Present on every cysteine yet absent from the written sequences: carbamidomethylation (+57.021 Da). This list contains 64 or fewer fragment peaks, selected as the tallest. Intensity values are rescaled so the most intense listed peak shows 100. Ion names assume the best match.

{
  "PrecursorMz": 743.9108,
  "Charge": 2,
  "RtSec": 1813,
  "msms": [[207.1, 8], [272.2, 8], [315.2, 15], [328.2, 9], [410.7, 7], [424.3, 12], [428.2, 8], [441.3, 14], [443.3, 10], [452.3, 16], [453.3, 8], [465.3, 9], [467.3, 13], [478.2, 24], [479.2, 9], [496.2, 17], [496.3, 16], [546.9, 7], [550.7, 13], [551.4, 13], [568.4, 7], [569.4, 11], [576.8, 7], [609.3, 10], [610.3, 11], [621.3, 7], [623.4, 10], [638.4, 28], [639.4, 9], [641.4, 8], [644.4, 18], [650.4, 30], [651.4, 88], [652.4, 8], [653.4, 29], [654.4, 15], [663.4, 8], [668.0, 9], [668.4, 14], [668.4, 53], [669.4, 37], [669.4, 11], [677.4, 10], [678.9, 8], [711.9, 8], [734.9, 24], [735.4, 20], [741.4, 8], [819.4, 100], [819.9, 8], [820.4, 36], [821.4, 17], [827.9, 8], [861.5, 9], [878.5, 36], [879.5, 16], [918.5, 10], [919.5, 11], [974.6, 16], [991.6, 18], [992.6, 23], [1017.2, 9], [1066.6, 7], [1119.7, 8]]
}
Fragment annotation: 496.2 = y4+, 609.3 = y5+ +I, 819.4 = y7+ +PL, 918.5 = y8+ +V, 328.2 = b3+ +QKA, 441.3 = b4+ +I, 569.4 = b6+ +GA, 668.4 = b7+ +V, 878.5 = b9+ +PL, 991.6 = b10+ +I, 1119.7 = b11+ +Q, 478.2 = y4-H2O+, 424.3 = b4-NH3+, 551.4 = b6-H2O+, 650.4 = b7-H2O+, 651.4 = b7-NH3+, 861.5 = b9-NH3+, 974.6 = b10-NH3+, 734.9 = precursor-H2O++, 652.4 = b7-NH3+ 13C, 879.5 = b9+ 13C
Peptide call: QKAIGAVPLIQGEY
Est. probability: 99%
Mods: none
Formula: C68H111N17O20
Monoisotopic mass: 1485.8191 Da
Explained intensity: 49%
Backbone bonds with an ion: 7 of 13
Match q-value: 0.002
Protein match: Cathepsin D (CTSD, P07339)
Organism: Homo sapiens
Observed mass: 1485.807 Da

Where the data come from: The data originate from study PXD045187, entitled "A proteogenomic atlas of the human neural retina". Origin (species): Homo sapiens. Sample conditions: material: neural retina; clinical group: healthy (no visual impairment). Protease used: chymotrypsin. Spectra from timsTOF Pro 2. Expect fragment mass errors of up to 0.5 m/z.